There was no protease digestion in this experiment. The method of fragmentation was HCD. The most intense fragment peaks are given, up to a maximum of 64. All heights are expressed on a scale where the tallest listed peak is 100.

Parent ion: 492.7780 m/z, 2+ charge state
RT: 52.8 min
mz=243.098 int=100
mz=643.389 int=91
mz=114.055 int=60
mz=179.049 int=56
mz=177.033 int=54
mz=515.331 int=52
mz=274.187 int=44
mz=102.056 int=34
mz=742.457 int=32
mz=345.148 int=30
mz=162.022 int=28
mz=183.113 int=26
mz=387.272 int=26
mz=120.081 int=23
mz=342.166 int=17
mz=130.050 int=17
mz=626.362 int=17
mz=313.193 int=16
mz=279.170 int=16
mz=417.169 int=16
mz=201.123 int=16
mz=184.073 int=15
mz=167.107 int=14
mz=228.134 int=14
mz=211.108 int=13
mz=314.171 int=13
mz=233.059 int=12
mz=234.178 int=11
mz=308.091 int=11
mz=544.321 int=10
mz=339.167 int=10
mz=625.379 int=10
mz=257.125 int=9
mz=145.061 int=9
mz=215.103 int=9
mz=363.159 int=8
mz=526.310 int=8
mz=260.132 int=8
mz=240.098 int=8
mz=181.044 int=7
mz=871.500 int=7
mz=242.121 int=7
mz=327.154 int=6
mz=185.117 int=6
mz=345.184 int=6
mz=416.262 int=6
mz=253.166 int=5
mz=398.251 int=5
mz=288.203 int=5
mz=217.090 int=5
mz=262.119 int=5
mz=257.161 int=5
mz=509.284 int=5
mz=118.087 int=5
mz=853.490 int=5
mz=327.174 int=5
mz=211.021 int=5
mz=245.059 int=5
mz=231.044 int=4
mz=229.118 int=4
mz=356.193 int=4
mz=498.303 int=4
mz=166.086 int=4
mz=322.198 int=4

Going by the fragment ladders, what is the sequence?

Given a precursor m/z of 492.7780 and a charge of 2+, the neutral mass equals 983.541 Da.

y fragments, read from the C-terminus, starting with one water and one proton (19.018):
y1 118.087: +99.069 = V
y2 274.187: +156.100 = R
y3 387.272: +113.085 = L/I
y4 515.331: +128.059 = Q
y5 643.389: +128.058 = Q
y6 742.457: +99.068 = V
y7 871.500: +129.043 = E
Beyond the last y ion, up to the whole peptide (MH+): 113.05 = A with the terminal +42.01

Here is the b series, read from the N-terminus and starting from a proton (1.007):
b1 114.055: +113.048 = A with the terminal +42.01
b2 243.098: +129.043 = E
b3 342.166: +99.068 = V

Record: peptide [Acetyl]-AEVQQLRV, matched; mass 983.540 Da, calculated. The ladders do not distinguish L from I.

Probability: 0.99
Peak assignments:
- b2, 243.098
- y5, 643.389
- b1, 114.055
- y4, 515.331
- y2, 274.187
- immonium E, 102.056
- y6, 742.457
- y3, 387.272
- b3, 342.166
- y5-NH3, 626.362
- int(EV-CO), 201.123
- int(VQ), 228.134
- int(EV-H2O), 211.108
- a3, 314.171
- int(QQ), 257.125
- a2, 215.103
- int(QQLR), 526.310
- y7, 871.500
- int(QLR), 398.251
- y2-NH3, 257.161
- y1, 118.087
- y7-H2O, 853.490
- int(EV), 229.118
- int(VQQ), 356.193
- y4-NH3, 498.303
- y5^2, 322.198